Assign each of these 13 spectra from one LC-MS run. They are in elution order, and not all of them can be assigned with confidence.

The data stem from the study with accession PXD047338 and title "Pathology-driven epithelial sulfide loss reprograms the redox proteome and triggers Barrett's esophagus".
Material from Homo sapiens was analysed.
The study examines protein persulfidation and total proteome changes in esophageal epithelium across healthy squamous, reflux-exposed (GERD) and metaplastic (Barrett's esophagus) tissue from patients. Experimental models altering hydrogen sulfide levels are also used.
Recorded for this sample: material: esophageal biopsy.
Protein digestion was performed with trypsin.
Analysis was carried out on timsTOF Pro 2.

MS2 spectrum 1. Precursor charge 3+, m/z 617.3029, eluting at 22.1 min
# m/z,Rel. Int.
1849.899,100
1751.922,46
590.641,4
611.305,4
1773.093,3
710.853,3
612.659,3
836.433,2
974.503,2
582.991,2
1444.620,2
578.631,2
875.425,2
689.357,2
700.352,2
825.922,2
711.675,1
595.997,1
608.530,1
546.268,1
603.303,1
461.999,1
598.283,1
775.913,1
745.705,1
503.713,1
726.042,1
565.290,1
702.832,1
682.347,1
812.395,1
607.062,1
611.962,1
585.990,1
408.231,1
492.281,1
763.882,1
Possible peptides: {"RPVSRGS[+79.9663]GVNAAGDGTIR": 0.25, "RPVS[+79.9663]RGSGVNAAGDGTIR": 0.25}
Localization is not certain.
Peak identities, taking the likeliest candidate:
ion	m/z
y7	689.36
b14++	702.83
y15-H3PO4++	700.35
b15-NH3	1444.62
b15-H3PO4++	682.35
prec-H2O+++	611.31
prec	1849.90

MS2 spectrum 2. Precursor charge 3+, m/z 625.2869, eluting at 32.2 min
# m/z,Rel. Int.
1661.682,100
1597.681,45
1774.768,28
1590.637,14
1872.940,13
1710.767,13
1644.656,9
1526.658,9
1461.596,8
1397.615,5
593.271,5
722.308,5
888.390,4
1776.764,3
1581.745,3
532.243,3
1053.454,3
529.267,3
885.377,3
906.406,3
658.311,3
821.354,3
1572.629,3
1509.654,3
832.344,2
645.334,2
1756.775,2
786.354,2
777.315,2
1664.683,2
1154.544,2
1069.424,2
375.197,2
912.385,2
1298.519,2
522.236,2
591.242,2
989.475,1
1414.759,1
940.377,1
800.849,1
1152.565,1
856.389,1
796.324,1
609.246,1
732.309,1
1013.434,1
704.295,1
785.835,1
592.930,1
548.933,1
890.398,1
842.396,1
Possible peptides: {"VLAEM[+31.9898]REQYEAM[+15.9949]AER": 0.85}
Species: Homo sapiens | Order not fixed by the main ion series: M5-E7, E14-R15
Peak identities:
ion	m/z
y3	375.20
y4	522.24
y5	593.27
y6	722.31
y7	885.38
y8	1013.43
y11	1461.60
y12	1590.64
y13	1661.68
y14	1774.77
b8	989.48
b13++	785.84
y5-CH4SO	529.27
y6-CH4SO	658.31
y6-H2O	704.30
y11-CH4SO	1397.62
y12-CH4SO	1526.66
y12-H2O	1572.63
y13-CH4SO	1597.68
y13-NH3	1644.66
y14-CH4SO	1710.77
y14-H2O	1756.78

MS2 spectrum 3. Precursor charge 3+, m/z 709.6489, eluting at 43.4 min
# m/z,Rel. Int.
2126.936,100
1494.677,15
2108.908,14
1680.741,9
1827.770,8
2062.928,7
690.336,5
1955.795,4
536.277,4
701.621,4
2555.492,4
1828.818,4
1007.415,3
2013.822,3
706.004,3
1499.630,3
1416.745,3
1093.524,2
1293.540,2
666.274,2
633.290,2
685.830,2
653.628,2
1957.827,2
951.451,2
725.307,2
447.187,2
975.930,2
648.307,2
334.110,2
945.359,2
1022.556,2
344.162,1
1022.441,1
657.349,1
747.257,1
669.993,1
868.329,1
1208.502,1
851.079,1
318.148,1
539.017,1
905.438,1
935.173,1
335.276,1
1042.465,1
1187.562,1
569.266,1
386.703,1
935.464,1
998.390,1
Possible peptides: {"LGEM[+15.9949]WN[+0.9840]NTAADDKQPYEK": 0.40, "LGEM[+15.9949]WNN[+0.9840]TAADDKQPYEK": 0.35}
Localization is not certain.
Peak identities, taking the likeliest candidate:
ion	m/z
y4	536.28
y9	1093.52
y11++	633.29
y12++	690.34
y13	1494.68
y14	1680.74
y15	1827.77
y17	2013.82
y17++	1007.42
b4	447.19
b5-CH4SO	569.27
b8-H2O	945.36

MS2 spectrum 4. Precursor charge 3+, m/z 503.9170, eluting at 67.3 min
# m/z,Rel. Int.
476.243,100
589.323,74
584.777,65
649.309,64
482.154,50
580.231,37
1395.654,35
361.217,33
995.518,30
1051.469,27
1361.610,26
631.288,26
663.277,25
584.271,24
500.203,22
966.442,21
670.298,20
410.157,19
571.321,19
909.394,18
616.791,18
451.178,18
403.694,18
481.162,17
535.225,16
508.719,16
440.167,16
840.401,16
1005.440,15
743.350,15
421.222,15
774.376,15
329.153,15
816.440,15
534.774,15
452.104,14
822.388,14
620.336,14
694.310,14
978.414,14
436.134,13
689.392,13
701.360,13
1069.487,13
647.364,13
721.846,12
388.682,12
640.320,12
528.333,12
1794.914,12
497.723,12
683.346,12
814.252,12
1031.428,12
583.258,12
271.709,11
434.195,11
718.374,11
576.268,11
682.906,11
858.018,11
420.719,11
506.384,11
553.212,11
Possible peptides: {"LVEVGGDVQLDSVR plus an aluminium ion in place of three protons (+23.958 Da), site not determined": 0.40}
Peak identities:
ion	m/z
y3	361.22
y4	500.20
y7	840.40
y7++	420.72
y10	1069.49
y11++	584.78
y12++	649.31
y9-H2O++	497.72
y10-H2O	1051.47
y11-NH3++	576.27

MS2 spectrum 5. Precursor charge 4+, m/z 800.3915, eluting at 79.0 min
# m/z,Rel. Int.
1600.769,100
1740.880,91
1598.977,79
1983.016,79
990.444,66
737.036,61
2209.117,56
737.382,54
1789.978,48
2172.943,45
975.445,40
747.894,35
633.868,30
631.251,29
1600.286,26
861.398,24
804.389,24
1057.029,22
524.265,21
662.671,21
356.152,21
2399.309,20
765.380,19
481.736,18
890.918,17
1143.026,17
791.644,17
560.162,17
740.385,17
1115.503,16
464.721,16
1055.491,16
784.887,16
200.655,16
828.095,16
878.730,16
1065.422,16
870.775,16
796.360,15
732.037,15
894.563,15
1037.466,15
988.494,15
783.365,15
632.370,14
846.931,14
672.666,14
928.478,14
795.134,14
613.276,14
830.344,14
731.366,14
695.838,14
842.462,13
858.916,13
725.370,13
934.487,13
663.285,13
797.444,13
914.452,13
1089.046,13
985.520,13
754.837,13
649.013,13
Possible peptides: {"KLNFN[+0.9840]GEGEPEELM[+15.9949]VDNWRPAQPLKNR": 0.30, "KLN[+0.9840]FNGEGEPEELM[+15.9949]VDNWRPAQPLKNR": 0.05}
Localization is not certain.
Peak identities, taking the likeliest candidate:
ion	m/z
y12++	747.89
y13++	797.44
y14	1740.88
y16	1983.02
y18	2209.12
y18+++	737.04
b7	804.39
b8	861.40
b9	990.44
y15-CH4SO	1789.98

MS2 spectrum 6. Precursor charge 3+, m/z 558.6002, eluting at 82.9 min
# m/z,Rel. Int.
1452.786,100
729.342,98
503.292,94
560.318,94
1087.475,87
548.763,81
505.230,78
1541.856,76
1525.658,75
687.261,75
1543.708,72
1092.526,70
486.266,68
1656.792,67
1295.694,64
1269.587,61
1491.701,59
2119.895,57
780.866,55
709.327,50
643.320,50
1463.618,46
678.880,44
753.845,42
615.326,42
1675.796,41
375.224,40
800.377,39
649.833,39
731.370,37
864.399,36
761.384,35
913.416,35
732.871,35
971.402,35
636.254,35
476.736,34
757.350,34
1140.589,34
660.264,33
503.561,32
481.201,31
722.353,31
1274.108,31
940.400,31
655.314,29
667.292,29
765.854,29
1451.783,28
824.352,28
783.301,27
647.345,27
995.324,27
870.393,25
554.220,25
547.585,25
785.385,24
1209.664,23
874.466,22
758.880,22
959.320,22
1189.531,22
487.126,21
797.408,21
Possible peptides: {"ISEGFELLNSGQSIR + an aluminium ion in place of three protons (+23.958 Da) (site open)": 0.90}
Species: Homo sapiens
Peak identities:
ion	m/z
y4	503.29
y5	560.32
y6	647.35
y7	761.38
y8	874.47
y14++	780.87
b6	687.26
b8	913.42
y4-NH3	486.27
y14-NH3	1543.71

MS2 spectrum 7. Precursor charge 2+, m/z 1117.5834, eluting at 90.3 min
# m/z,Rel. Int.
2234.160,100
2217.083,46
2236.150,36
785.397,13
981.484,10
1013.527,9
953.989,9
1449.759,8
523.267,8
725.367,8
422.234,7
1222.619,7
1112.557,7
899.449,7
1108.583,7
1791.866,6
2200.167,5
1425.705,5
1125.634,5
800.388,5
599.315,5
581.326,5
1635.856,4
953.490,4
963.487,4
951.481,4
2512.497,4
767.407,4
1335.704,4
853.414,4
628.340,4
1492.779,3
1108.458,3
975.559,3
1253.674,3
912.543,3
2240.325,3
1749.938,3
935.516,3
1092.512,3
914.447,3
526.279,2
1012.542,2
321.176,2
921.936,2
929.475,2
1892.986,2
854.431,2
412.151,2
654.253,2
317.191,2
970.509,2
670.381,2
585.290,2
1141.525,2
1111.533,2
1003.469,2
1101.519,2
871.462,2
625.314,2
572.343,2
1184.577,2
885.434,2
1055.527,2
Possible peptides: {"VLETK[+27.9949]WNLLQQQTTTTSSK": 0.75, "[+27.9949]-VLETKWNLLQQQTTTTSSK": 0.10}
Localization is not certain.
Species: Homo sapiens
Peak identities, taking the likeliest candidate:
ion	m/z
y3	321.18
y5	523.27
y7	725.37
y8	853.41
y9	981.48
y11	1222.62
y12	1335.70
y13	1449.76
y14	1635.86
y16	1892.99
b7	899.45
b8	1012.54
b9	1125.63
b10	1253.67
y9-H2O	963.49
y10-NH3	1092.51
b5-H2O	581.33
b6-H2O	767.41
b12-NH3	1492.78
a7	871.46
prec-H2O++	1108.58
prec	2234.16

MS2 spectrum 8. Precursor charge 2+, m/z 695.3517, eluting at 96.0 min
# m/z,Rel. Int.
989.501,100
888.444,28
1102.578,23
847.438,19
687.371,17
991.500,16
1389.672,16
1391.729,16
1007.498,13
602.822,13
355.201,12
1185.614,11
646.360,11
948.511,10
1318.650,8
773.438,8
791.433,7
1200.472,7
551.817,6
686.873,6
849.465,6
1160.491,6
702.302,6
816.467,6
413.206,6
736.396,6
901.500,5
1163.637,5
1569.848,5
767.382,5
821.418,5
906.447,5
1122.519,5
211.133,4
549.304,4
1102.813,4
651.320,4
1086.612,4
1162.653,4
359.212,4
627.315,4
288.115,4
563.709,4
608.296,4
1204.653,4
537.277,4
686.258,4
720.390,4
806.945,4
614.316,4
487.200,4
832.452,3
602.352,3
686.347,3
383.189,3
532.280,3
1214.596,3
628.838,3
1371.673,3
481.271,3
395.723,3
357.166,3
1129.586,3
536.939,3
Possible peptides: unknown

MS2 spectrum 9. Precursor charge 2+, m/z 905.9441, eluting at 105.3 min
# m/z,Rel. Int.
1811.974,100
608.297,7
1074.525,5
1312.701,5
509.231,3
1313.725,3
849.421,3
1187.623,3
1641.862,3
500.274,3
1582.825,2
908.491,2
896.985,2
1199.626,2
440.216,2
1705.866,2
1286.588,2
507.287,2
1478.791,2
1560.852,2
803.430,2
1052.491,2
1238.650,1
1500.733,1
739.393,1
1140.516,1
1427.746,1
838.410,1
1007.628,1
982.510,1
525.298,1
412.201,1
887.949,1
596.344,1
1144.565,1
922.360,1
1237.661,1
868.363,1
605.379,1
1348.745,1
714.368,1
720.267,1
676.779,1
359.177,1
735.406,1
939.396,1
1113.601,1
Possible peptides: {"NPVTIFSLATNEM[+15.9949]W[+15.9949]R": 0.35}
Peak identities:
ion	m/z
y6	868.36
y7	939.40
y8	1052.49
y10	1286.59
y12	1500.73
b5	525.30
y7-NH3	922.36
b5-H2O	507.29

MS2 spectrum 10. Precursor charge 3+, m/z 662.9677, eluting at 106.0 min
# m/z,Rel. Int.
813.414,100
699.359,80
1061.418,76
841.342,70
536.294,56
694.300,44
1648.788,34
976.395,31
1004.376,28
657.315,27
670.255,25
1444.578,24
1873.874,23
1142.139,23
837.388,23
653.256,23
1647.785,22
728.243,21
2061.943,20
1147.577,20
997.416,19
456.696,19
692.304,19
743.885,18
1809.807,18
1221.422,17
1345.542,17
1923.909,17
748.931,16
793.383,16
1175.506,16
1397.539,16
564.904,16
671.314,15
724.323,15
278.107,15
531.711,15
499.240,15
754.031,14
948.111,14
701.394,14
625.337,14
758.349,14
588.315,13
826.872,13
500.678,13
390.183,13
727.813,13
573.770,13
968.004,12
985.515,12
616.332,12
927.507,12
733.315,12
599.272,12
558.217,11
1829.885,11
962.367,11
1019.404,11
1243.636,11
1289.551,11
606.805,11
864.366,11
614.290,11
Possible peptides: {"IAQDLEM[+15.9949]YGINYFEIK with an aluminium ion in place of three protons (+23.958 Da) (unlocalised)": 0.40}
Peak identities:
ion	m/z
y6	813.41
b6	694.30
b7	841.34
b9	1061.42
b9-CH4SO	997.42

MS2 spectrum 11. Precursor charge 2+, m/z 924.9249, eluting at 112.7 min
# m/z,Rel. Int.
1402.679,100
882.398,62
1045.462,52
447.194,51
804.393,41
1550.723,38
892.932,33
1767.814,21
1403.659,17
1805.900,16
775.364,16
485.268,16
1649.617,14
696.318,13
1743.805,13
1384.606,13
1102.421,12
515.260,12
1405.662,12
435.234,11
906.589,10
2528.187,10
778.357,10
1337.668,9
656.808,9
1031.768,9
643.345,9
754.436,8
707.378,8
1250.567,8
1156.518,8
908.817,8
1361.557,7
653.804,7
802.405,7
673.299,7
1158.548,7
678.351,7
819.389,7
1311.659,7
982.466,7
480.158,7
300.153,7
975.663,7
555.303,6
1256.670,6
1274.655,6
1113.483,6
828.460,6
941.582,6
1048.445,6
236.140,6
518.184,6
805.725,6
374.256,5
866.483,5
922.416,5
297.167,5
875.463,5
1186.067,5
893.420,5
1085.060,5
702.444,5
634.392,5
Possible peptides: {"ADLM[+15.9949]PFLYWNMM[+31.9898]LR": 0.20, "ADLM[+15.9949]PFLYWNM[+31.9898]MLR": 0.15}
Localization is not certain.
Peak identities, taking the likeliest candidate:
ion	m/z
y5	696.32
y6	882.40
y7	1045.46
y8	1158.55
y10	1402.68
y11++	775.36
b3	300.15
b4	447.19
b7	804.39
b6-H2O	673.30
b10-NH3	1250.57
prec-CH4SO++	892.93

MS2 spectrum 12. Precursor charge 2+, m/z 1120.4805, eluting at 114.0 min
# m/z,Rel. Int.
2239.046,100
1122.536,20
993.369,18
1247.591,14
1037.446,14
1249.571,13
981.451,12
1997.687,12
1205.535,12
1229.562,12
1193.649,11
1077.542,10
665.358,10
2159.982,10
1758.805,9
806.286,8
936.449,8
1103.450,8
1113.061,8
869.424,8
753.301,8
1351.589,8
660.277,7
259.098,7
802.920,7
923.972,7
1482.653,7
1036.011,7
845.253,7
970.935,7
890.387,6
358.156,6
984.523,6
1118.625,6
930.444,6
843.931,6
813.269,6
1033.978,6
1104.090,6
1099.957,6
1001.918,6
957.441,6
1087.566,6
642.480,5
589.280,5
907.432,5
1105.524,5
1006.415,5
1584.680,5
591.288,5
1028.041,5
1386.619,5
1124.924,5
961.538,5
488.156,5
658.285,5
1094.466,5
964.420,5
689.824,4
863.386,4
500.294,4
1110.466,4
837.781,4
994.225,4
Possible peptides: {"IEDENDNYPIFTEETYTF": 0.80}
Peak identities:
ion	m/z
y5	660.28
y7	890.39
y8	1037.45
y10	1247.59
b3	358.16
b8	993.37
y10-H2O	1229.56

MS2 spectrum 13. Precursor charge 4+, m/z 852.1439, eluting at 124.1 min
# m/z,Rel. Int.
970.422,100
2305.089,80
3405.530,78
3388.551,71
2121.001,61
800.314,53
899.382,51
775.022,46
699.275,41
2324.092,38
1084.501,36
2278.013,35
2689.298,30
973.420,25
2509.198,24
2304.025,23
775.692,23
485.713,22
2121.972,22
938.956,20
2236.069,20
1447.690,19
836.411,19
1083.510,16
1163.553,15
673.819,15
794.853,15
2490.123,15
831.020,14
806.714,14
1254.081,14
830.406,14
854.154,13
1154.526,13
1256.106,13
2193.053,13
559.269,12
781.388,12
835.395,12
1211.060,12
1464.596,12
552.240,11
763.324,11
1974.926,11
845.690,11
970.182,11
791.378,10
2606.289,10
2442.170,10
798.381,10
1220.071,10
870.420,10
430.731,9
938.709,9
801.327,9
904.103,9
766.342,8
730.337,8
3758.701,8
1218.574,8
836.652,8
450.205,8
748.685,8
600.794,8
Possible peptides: {"KKMDLIDLEDETIDAEVM[+31.9898]NSLAVTM[+15.9949]DDFR": 0.35}
Peak identities:
ion	m/z
y4	552.24
y5	699.28
y6	800.31
y7	899.38
y7++	450.21
y8	970.42
y8++	485.71
y9	1083.51
b14++	830.41
b18	2121.97
b19	2236.07
b20+++	775.02
b21++	1218.57
b22++	1254.08
b22+++	836.41
b23	2606.29
y7-CH4SO	835.40
b20-H2O	2305.09
b22-NH3	2490.12
b24-H2O	2689.30